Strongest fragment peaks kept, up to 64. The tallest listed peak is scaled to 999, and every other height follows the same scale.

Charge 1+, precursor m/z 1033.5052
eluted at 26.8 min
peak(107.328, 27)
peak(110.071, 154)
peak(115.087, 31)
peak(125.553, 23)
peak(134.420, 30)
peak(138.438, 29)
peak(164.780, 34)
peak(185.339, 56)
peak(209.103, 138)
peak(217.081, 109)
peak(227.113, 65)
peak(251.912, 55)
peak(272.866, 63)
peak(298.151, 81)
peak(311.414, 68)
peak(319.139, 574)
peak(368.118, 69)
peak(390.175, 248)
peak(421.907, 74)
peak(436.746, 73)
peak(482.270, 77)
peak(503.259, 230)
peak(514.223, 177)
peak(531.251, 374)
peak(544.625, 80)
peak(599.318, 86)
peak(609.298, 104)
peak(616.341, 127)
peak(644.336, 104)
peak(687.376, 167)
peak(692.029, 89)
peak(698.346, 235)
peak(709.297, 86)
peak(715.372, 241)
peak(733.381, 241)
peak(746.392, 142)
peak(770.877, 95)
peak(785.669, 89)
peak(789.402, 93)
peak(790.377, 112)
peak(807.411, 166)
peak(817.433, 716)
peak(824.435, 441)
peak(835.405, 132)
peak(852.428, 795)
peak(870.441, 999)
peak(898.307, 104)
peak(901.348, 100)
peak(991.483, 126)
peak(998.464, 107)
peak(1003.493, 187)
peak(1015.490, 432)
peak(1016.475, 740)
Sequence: SEASRLAHY (almost certain)
Modified residues: none
Calculated mass: 1032.4989 Da
Bonds covered: 6 of 8
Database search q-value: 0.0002
Observed mass: 1032.498 Da
Order taken from the database: S1-E2, S4-R5
Interpreted peaks: 110.071 [imm H]; 209.103 [int AH]; 217.081 [b2]; 319.139 [y2]; 390.175 [y3]; 503.259 [y4]; 514.223 [b5-17]; 531.251 [b5]; 616.341 [a6]; 644.336 [b6]; 687.376 [a7]; 698.346 [b7-17]; 715.372 [b7]; 746.392 [y6]; 817.433 [y7]; 824.435 [a8]; 835.405 [b8-17]; 852.428 [b8]; 1015.490 [prec-18]; 1016.475 [prec-17]

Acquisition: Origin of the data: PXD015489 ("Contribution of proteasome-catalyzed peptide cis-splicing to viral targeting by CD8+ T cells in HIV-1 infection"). Taxon: Homo sapiens. Which protease was used? None; the peptides were measured undigested. What were the spectra measured on? Orbitrap Fusion Lumos.